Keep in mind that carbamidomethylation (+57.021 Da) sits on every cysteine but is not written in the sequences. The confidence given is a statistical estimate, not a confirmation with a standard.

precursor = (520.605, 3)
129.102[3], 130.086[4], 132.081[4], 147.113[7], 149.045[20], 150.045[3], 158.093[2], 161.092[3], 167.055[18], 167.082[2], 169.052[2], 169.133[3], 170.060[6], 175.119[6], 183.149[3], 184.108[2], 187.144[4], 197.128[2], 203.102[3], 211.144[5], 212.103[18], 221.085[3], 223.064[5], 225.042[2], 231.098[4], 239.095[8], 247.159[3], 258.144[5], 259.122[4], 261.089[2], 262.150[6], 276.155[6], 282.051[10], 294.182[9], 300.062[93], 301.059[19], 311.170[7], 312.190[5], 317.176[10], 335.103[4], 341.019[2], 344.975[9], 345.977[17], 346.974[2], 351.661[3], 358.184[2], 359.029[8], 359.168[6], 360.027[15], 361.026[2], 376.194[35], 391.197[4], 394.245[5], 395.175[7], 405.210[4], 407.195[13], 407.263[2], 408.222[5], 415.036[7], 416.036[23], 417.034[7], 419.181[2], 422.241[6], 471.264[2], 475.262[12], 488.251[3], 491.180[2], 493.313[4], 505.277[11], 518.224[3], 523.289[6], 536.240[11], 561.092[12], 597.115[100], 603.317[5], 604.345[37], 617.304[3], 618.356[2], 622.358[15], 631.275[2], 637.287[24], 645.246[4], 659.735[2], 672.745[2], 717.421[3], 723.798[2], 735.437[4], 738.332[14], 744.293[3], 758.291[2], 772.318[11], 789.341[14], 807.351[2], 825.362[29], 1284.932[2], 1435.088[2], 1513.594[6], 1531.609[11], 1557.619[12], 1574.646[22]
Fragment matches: 147.113 (y1); 276.155 (y2); 407.195 (y3); 536.240 (y4); 637.287 (y5); 738.332 (y6); 825.362 (y7); 197.128 (b2); 311.170 (b3); 408.222 (b4); 622.358 (b6); 735.437 (b7); 129.102 (y1-H2O); 130.086 (y1-NH3); 258.144 (y2-H2O); 518.224 (y4-H2O); 807.351 (y7-H2O); 391.197 (b4-NH3); 604.345 (b6-H2O); 717.421 (b7-H2O); 169.133 (a2); 294.182 (internal PLT-H2O); 312.190 (internal PLT); 422.241 (internal PNPL); 491.180 (internal TEME); 523.289 (internal PNPLT)
Best hit: VPNPLTISTTEMEK
ID confidence: 99%
Molecular formula: C67H114N16O24S; Matched intensity: 25%; Cleavages seen: 11 of 13; Protein: Merozoite surface protein 1 (MSP1, Q8I0U8); Location: 988-1001

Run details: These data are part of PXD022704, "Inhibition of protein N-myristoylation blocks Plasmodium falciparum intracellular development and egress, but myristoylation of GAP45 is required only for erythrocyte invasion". The sample is from Plasmodium falciparum 3D7. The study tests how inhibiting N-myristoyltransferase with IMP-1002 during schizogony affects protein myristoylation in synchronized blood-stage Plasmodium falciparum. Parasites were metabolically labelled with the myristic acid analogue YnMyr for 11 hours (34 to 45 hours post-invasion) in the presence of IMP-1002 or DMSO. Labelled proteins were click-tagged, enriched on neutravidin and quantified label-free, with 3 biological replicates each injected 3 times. The sample: strain: 3D7; material: schizont-stage parasites (saponin-lysed infected erythrocytes); treatment: vehicle (DMSO); time: 11 hours labelling, 34 to 45 hours post-invasion; medium: RPMI 1640 with Albumax II; extract: YnMyr-labelled proteins, neutravidin enriched. The protease used was trypsin. Data were collected on Q Exactive.